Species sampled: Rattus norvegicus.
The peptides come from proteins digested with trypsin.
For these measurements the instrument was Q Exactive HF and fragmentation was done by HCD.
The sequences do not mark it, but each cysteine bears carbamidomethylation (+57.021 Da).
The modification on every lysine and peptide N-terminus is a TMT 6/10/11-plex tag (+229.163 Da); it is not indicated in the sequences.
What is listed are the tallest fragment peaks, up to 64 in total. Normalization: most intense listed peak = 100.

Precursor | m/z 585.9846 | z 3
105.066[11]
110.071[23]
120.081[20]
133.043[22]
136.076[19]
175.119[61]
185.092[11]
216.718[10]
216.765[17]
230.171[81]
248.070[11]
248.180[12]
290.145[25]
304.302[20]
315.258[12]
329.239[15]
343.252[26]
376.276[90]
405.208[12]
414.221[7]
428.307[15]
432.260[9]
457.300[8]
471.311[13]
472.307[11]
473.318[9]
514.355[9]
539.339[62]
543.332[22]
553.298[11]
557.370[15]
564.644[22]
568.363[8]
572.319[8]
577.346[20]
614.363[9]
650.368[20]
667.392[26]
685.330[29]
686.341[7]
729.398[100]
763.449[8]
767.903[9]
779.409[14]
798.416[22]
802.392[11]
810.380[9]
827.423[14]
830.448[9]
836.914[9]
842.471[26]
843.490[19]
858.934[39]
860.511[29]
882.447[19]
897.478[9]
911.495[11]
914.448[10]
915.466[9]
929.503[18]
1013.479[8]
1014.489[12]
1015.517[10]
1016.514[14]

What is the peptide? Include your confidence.
VVN(+0.98)ADISCQYK 99%

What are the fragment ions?
376.276,y1
539.339,y2
667.392,y3
827.423,y4
414.221,y4 2+
914.448,y5
405.208,y8 3+
329.239,b1
428.307,b2
543.332,b3
614.363,b4
729.398,b5
842.471,b6
929.503,b7
650.368,y3-NH3
911.495,b7-H2O
133.043,Imm-C(cam)
136.076,Imm-Y
230.171,whole tag